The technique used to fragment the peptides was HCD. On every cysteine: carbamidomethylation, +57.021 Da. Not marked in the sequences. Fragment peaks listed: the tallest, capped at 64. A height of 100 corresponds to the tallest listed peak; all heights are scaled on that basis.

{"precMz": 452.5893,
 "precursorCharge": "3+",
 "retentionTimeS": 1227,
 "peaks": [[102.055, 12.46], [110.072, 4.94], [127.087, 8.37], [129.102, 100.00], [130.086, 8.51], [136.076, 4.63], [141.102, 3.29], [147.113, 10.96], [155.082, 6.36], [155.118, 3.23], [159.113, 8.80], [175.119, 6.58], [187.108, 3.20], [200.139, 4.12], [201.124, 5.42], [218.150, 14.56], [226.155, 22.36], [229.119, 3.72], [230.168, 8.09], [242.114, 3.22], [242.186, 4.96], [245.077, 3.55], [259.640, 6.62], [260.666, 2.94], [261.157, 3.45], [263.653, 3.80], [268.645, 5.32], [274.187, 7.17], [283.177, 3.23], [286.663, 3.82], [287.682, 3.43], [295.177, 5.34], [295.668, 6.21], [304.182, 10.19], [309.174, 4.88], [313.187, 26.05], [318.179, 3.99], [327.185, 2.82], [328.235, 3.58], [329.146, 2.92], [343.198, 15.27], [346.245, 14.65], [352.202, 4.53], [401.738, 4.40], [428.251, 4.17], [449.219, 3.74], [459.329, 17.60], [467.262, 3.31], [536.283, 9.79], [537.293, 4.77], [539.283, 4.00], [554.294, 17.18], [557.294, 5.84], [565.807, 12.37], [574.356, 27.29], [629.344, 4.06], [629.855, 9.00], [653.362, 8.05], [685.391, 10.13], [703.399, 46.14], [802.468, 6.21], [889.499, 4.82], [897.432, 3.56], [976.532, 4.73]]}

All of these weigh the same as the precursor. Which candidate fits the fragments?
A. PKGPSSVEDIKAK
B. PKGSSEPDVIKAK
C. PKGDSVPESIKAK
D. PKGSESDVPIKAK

PKGPSSVEDIKAK, choice A.

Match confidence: high, 99%
Peaks accounted for: immonium E at 102.055, int GP-CO at 127.087, y1-H2O at 129.102, y1-NH3 at 130.086, y1 at 147.113, int GP at 155.082, int SV-CO at 159.113, int SV at 187.108, y2-H2O at 200.139, y2-NH3 at 201.124, y2 at 218.150, b2 at 226.155, int VE at 229.119, y4(2+) at 230.168, int GPS at 242.114, int IK at 242.186, int ED at 245.077, b6-H2O(2+) at 268.645, b3 at 283.177, y5(2+) at 287.682, b7-H2O(2+) at 318.179, b7(2+) at 327.185, y3-H2O at 328.235, int GPSS at 329.146, y6-H2O(2+) at 343.198, y3 at 346.245, y6(2+) at 352.202, y7(2+) at 401.738, int DIKA at 428.251, b9(2+) at 449.219, y4 at 459.329, b5 at 467.262, b6-H2O at 536.283, y10(2+) at 537.293, b6 at 554.294, y11-NH3(2+) at 557.294, y11(2+) at 565.807, y5 at 574.356, y12(2+) at 629.855, b7 at 653.362, y6-H2O at 685.391, y6 at 703.399, y7 at 802.468, y8 at 889.499, b9 at 897.432, y9 at 976.532